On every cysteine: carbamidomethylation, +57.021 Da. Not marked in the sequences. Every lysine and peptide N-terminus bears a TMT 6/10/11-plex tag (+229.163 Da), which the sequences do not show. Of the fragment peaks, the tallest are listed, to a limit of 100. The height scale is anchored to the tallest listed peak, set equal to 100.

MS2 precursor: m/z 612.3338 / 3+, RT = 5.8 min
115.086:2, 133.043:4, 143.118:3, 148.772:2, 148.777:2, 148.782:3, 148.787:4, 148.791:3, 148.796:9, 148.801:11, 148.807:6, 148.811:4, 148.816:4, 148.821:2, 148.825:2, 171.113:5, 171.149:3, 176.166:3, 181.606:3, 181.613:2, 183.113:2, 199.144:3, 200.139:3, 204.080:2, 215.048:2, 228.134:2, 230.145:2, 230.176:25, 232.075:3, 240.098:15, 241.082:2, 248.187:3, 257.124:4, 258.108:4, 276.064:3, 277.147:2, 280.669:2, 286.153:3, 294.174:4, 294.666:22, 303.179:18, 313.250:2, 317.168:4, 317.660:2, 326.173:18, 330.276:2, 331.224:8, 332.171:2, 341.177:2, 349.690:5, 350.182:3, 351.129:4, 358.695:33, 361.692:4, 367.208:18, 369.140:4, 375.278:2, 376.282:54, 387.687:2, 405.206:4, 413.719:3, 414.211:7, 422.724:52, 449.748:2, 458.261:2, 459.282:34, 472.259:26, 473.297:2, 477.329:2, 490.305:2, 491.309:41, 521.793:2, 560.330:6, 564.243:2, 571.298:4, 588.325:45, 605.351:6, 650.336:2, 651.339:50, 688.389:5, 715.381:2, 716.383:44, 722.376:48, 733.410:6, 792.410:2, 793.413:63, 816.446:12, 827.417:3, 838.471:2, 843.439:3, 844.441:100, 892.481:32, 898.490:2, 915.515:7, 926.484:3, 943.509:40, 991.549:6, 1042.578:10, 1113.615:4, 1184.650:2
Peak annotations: y1 376.282 | y2 491.309 | y3 651.339 | y3²⁺ 326.173 | y4 722.376 | y4²⁺ 361.692 | y5 793.413 | y6 892.481 | y7 991.549 | b1 331.224 | b2 459.282 | b3 588.325 | b4 716.383 | b5 844.441 | b6 943.509 | b7 1042.578 | b8 1113.615 | b9 1184.650 | y2-H2O 473.297 | y3-H2O²⁺ 317.168 | y3-NH3²⁺ 317.660 | b3-NH3 571.298 | b5-NH3 827.417 | b6-NH3 926.484 | a3 560.330 | a4 688.389 | a5 816.446 | a6 915.515 | int VA-CO 143.118 | int VA 171.113 | int VV-CO 171.149 | int VV 199.144 | int QV-CO 200.139 | int AC-CO 204.080 | int QV 228.134 | int AC 232.075 | int QE-H2O 240.098 | int QQ 257.124 | int QE 258.108 | int CD 276.064 | C(cam) immonium 133.043
Matches:
1. TQEQQVVAACDK | secure, 99%
Modifications: only the fixed ones
Chemical formula: C71[13C]8H133N19[15N]2O26S
Calculated mass: 1833.9660 Da
Precursor error: +7.4 ppm
Matched intensity: 67%
Bonds covered: 11 of 11
Protein: Transaldolase A (talA, P0A869)
Species: Escherichia coli
Measured neutral mass: 1833.980 Da
Residues whose order the peaks leave open: none

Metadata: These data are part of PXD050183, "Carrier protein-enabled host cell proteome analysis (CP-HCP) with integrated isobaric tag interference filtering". The sample was sourced from Escherichia coli. The sample: strain: DH5-alpha; material: cell lysate digest; medium: LB broth. Digestion: trypsin. Spectra were acquired by HCD fragmentation; the instrument was Orbitrap Fusion.